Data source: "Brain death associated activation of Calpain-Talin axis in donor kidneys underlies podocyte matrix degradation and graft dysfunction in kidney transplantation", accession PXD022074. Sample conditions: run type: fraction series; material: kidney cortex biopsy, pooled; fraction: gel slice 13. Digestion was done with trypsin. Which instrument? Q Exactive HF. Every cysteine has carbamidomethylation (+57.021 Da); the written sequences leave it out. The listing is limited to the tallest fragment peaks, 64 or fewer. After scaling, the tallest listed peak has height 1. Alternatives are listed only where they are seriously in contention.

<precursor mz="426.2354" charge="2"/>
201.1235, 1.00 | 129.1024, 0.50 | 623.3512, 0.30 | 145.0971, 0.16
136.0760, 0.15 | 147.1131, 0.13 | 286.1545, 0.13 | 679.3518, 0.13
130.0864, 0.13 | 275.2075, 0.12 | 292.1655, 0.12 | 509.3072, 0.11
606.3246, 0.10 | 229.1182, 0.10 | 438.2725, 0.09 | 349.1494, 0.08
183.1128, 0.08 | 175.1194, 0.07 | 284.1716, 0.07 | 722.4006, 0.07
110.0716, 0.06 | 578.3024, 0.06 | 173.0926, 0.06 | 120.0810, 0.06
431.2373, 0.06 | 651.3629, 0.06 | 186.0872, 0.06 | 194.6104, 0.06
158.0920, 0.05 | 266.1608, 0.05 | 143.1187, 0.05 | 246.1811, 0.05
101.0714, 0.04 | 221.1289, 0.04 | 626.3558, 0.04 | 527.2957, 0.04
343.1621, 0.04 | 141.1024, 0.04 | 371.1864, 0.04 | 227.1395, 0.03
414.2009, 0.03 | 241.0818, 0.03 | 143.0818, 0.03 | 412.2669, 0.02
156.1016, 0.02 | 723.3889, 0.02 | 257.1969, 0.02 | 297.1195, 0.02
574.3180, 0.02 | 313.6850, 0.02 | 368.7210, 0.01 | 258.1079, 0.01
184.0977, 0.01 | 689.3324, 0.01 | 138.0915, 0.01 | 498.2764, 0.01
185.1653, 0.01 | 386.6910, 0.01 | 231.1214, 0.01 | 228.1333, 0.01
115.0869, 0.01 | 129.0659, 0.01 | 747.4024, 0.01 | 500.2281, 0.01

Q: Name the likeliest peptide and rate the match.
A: DLNAYKK
Certainty: firm, 99%

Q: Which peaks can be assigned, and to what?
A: 147.1131 is y1, 275.2075 is y2, 438.2725 is y3, 509.3072 is y4, 623.3512 is y5, 368.7210 is y6^2, 229.1182 is b2, 343.1621 is b3, 414.2009 is b4, 129.1024 is y1-18, 130.0864 is y1-17, 257.1969 is y2-18, 606.3246 is y5-17, 201.1235 is a2, 158.0920 is int. NA-28, 186.0872 is int. NA, 228.1333 is int. LN, 292.1655 is int. YK, 349.1494 is int. NAY, 136.0760 is imm. Y